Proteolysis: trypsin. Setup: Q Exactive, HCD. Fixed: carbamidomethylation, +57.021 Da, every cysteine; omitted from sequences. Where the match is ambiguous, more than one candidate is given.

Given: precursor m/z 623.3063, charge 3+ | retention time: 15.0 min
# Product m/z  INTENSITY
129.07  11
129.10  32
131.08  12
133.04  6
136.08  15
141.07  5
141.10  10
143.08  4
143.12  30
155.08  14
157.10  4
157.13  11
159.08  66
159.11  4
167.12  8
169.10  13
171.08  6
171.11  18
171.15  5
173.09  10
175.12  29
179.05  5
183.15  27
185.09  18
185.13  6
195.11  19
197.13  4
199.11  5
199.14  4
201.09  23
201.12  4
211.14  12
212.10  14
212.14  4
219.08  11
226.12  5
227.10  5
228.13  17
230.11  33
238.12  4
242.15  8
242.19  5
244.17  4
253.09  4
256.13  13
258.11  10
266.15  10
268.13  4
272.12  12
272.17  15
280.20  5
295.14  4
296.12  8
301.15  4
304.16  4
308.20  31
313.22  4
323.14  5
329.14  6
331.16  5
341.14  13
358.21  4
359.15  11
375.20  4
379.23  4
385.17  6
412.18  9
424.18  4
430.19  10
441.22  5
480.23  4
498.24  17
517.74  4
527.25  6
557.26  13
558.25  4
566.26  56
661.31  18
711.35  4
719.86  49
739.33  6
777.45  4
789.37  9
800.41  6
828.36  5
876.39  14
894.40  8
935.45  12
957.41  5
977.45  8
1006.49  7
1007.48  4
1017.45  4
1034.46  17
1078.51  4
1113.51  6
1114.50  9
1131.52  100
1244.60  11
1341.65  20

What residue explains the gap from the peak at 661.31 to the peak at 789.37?
The distance between the peaks is 128.06, which fits the residue mass of glutamine (Q), 128.06.

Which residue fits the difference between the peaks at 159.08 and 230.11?
With a residue mass of 71.04, alanine (A) matches the gap of 71.03.

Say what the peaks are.
175.12 y(1)
304.16 y(2)
441.22 y(3)
498.24 y(4)
661.31 y(5)
789.37 y(6)
876.39 y(7)
977.45 y(8)
1034.46 y(9)
517.74 y(9) 2+
1131.52 y(10)
566.26 y(10) 2+
1244.60 y(11)
1341.65 y(12)
719.86 y(13) 2+
159.08 b(2)
230.11 b(3)
359.15 b(4)
430.19 b(5)
527.25 b(6)
480.23 y(4)-H2O
1017.45 y(9)-NH3
1113.51 y(10)-H2O
557.26 y(10)-H2O 2+
711.35 y(13)-NH3 2+
141.07 b(2)-H2O
212.10 b(3)-H2O
341.14 b(4)-H2O
412.18 b(5)-H2O
131.08 a(2)
331.16 a(4)
129.07 internal GA
141.10 internal AP-CO
155.08 internal PG
167.12 internal PP-CO
169.10 internal AP
173.09 internal AE-CO
183.15 internal PL-CO
195.11 internal PP
201.09 internal AE
211.14 internal PL
238.12 internal PGT-H2O
256.13 internal PGT
258.11 internal GAE
266.15 internal APP
272.12 internal AEA
308.20 internal PPL
329.14 internal GAEA
379.23 internal APPL
136.08 imm Y

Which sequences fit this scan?
TGAEAPPLPGTSQYGHER
Posterior probability: 99%
Close rivals: n/a